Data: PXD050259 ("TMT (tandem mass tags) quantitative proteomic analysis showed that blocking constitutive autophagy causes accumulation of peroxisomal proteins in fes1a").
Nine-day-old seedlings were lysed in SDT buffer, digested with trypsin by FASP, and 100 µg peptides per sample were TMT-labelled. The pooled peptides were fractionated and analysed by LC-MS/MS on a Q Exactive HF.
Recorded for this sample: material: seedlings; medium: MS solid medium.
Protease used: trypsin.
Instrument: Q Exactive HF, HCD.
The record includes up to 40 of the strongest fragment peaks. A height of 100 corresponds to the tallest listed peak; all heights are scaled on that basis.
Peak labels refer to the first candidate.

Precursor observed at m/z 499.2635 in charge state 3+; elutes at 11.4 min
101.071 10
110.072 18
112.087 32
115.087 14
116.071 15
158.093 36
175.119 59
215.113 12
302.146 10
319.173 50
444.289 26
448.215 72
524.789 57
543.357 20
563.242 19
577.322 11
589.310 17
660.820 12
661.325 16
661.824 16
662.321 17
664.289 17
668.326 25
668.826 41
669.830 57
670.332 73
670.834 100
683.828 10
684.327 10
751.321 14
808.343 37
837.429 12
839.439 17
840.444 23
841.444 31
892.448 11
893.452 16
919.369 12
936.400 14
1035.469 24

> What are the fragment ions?
175.119 = y(1), 319.173 = y(3), 448.215 = y(4), 563.242 = y(5), 664.289 = y(6), 751.321 = y(7), 808.343 = y(8), 936.400 = y(9), 1035.469 = y(10), 524.789 = b(7)²⁺, 589.310 = b(8)²⁺, 158.093 = y(1)-NH3, 215.113 = y(2)-NH3, 302.146 = y(3)-NH3, 919.369 = y(9)-NH3, 543.357 = b(2)-NH3, 101.071 = imm(Q), 112.087 = imm(R-NH3)

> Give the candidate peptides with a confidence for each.
(+304.21)-RVQGSTDESGR
Conf.: 99%